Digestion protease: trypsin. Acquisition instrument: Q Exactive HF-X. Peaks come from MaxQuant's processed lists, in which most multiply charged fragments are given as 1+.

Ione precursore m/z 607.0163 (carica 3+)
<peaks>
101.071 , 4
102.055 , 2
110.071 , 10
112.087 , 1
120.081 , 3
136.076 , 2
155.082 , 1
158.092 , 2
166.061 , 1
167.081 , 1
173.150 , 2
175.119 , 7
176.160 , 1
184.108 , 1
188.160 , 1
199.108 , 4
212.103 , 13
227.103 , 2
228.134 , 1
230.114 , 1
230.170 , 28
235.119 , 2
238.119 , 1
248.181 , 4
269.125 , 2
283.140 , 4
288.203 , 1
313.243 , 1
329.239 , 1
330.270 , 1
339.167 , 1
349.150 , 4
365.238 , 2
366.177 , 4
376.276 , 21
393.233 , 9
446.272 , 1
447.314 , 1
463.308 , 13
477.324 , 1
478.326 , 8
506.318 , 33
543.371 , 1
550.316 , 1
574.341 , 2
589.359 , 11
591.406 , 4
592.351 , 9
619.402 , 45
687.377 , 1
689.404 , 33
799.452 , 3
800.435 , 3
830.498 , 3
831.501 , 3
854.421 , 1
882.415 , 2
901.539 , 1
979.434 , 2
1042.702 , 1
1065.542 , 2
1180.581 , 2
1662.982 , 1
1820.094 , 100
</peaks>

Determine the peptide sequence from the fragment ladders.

The precursor at m/z 607.0163 with charge 3+ has a neutral mass of 1818.027 Da.

Stepping through the y ions from the C-terminus, beginning from water plus a proton (19.018):
y1 376.276: +357.258 = K(+229.16)
y2 463.308: +87.032 = S
y3 592.351: +129.043 = E
y4 689.404: +97.053 = P
Whole peptide (MH+) minus the last y ion: 1129.63 = a gap of unknown composition

Reading from the N-terminal end, the b series starts at a proton (1.007):
b1 393.233: +392.226 = Y with the terminal +229.16
b2 506.318: +113.085 = L/I
b3 619.402: +113.084 = L/I
b5 830.498: +211.096 = possibly N + P (order not shown)
b6 901.539: +71.041 = A

b 901.539 plus y 689.404 differs from the neutral mass plus two protons by 229.10 = possibly Q + T (order not shown)

These steps get as far as [TMT6plex]-YLL(211.096 Da)A(229.10 Da)PESK[TMT6plex], leaving the gaps open. Each L may be isoleucine.

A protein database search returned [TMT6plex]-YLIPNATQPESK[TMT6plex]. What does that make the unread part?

211.096: PN, 211.096 by calculation
229.10: TQ, 229.106 by calculation
Peptide mass: 1818.029 Da (calculated).

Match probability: 99%
Fragment matches:
  376.276 y1 +K[TMT6plex]
  463.308 y2 +S
  592.351 y3 +E
  689.404 y4 +P
  393.233 b1 +[TMT6plex]-Y
  506.318 b2 +L
  619.402 b3 +I
  830.498 b5 +PN
  901.539 b6 +A
  574.341 y3-H2O
  799.452 y5-H2O
  800.435 y5-NH3
  365.238 a1
  478.326 a2
  591.406 a3
  184.108 int. PN-CO
  199.108 int. PE-CO
  212.103 int. PN
  227.103 int. PE
  230.114 int. TQ
  283.140 int. PNA
  101.071 imm(Q)
  102.055 imm(E)
  136.076 imm(Y)
  230.170 tag ion